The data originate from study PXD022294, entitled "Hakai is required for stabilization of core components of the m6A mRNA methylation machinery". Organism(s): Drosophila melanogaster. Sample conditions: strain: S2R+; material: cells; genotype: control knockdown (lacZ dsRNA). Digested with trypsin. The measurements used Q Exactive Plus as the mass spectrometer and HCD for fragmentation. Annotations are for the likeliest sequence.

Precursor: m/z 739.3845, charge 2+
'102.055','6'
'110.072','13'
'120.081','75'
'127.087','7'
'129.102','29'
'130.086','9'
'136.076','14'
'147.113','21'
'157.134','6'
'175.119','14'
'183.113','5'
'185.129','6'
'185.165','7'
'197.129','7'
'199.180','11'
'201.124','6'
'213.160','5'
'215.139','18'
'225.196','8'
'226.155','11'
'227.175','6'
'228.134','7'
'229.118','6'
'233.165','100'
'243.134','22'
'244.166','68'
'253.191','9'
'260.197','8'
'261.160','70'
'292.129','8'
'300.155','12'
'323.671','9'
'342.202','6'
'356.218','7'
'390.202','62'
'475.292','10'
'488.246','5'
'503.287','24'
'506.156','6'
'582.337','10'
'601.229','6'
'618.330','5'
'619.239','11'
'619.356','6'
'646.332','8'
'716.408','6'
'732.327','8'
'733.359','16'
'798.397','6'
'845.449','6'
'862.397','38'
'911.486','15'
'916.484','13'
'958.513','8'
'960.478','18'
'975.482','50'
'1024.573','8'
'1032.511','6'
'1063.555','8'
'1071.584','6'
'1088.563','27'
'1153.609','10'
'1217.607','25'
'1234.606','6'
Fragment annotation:
  147.113 y1
  244.166 y2
  618.330 y5
  733.359 y6
  862.397 y7
  975.482 y8
  488.246 y8^2
  1088.563 y9
  1217.607 y10
  261.160 b2
  390.202 b3
  503.287 b4
  1234.606 b10
  129.102 y1-18
  130.086 y1-17
  226.155 y2-18
  798.397 y7-64
  911.486 y8-64
  1024.573 y9-64
  1153.609 y10-64
  233.165 a2
  475.292 a4
  199.180 II-28 internal
  215.139 LE-28 internal
  227.175 II internal
  228.134 NI internal
  243.134 LE internal
  356.218 LEI internal
  506.156 EDM[+15.9949]N internal
  102.055 imm. E
  120.081 imm. F
Candidate sequences:
1) FLEIIEDM[+15.9949]NIPK (confidence 99%)
PTMs: oxidation on M8
Precursor mass error: +0.7 ppm
Intensity explained: 74%
Bonds covered: 8 of 11
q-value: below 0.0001
Measured neutral mass: 1476.754 Da
Order not fixed by the main ion series: F1-L2, M8-I10